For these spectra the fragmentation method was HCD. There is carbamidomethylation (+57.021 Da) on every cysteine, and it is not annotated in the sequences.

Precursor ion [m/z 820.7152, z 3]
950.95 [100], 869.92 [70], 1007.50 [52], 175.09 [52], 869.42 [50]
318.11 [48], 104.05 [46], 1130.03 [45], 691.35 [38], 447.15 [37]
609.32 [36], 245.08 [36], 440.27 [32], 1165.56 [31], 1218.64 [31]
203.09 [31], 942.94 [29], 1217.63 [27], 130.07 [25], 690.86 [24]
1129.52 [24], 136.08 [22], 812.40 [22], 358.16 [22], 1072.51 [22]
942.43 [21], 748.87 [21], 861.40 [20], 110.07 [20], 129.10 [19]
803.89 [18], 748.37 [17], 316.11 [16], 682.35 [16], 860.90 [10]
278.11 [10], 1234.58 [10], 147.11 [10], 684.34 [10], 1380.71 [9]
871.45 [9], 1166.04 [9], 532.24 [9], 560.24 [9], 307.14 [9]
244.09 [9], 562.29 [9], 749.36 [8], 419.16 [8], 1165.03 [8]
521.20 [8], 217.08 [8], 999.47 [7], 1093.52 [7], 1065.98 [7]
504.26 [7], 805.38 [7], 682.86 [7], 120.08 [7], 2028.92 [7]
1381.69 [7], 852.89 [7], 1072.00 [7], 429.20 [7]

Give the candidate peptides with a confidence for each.
- MADELYNQDYPIHSVEDRHK, 0.99

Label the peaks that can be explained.
147.11 [y1]; 440.27 [y3]; 684.34 [y5]; 1007.50 [y8]; 504.26 [y8²⁺]; 1217.63 [y10]; 609.32 [y10²⁺]; 1380.71 [y11]; 690.86 [y11²⁺]; 748.37 [y12²⁺]; 812.40 [y13²⁺]; 869.42 [y14²⁺]; 950.95 [y15²⁺]; 1072.00 [y17²⁺]; 1129.52 [y18²⁺]; 1165.03 [y19²⁺]; 203.09 [b2]; 318.11 [b3]; 447.15 [b4]; 560.24 [b5]; 129.10 [y1-H2O]; 682.35 [y11-NH3²⁺]; 803.89 [y13-NH3²⁺]; 860.90 [y14-NH3²⁺]; 942.43 [y15-NH3²⁺]; 175.09 [a2]; 419.16 [a4]; 532.24 [a5]; 217.08 [internal DE-CO]; 244.09 [internal QD]; 245.08 [internal DE]; 278.11 [internal YN]; 316.11 [internal ADE]; 358.16 [internal DEL]; 429.20 [internal ADEL]; 521.20 [internal YNQD]; 104.05 [imm M]; 110.07 [imm H]; 136.08 [imm Y]; 691.35 [y11²⁺ iso1]; 748.87 [y12²⁺ iso1]; 861.40 [y14-NH3²⁺ iso1]; 869.92 [y14²⁺ iso1]; 942.94 [y15-NH3²⁺ iso1]

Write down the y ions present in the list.
y1, y3, y5, y8, y10, y11, y12, y13, y14, y15, y17, y18 and y19.

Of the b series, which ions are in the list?
b2, b3, b4 and b5.

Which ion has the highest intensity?
You are looking at y15²⁺ at m/z 950.95, which corresponds to the last 15 residues (YNQDYPIHSVEDRHK), charge 2+.